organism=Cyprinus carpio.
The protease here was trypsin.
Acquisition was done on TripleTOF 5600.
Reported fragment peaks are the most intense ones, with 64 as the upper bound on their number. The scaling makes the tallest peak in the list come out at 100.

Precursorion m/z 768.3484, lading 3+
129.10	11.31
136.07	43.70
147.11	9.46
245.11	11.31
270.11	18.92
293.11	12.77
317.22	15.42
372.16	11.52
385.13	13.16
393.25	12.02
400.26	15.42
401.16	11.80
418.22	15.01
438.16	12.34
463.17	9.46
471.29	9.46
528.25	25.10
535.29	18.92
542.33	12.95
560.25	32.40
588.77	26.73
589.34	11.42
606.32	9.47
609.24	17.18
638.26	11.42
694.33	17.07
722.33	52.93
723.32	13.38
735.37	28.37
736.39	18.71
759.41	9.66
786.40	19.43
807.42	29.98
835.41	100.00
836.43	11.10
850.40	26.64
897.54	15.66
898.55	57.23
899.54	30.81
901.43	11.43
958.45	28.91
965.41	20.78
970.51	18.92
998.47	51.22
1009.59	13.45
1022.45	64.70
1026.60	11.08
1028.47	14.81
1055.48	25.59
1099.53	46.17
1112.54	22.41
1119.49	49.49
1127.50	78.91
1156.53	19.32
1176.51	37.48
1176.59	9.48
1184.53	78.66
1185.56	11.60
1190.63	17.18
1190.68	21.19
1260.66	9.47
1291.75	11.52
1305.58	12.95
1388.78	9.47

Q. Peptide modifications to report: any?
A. Yep: carbamidomethylation on C3 and oxidation on M17.

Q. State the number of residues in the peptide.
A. Length: 20 residues.

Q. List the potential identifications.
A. YRC[+57.0215]ELLYEGPGDDEAAM[+15.9949]GIK
Confidence: near certain, 99%
Also possible: none found

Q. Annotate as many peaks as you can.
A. 136.07 (Y immonium), 147.11 (y1), 293.11 (internal YE), 317.22 (y3), 385.13 (internal PGDD), 400.26 (y4-CH4SO), 463.17 (b3-NH3), 471.29 (y5-CH4SO), 528.25 (y11-CH4SO++), 535.29 (y5), 542.33 (y6-CH4SO), 560.25 (y11++), 588.77 (y12++), 606.32 (y6), 609.24 (b4), 694.33 (a5), 722.33 (b5), 735.37 (y7), 786.40 (y8-CH4SO), 835.41 (b6), 850.40 (y8), 965.41 (y9), 998.47 (b7), 1022.45 (y10), 1119.49 (y11), 1127.50 (b8), 1176.51 (y12), 1184.53 (b9), 1305.58 (y13)

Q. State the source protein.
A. Eukaryotic translation elongation factor 2, like 2 (A0A8C1KSR6), residues 373 to 392 (shared; other genes: 23).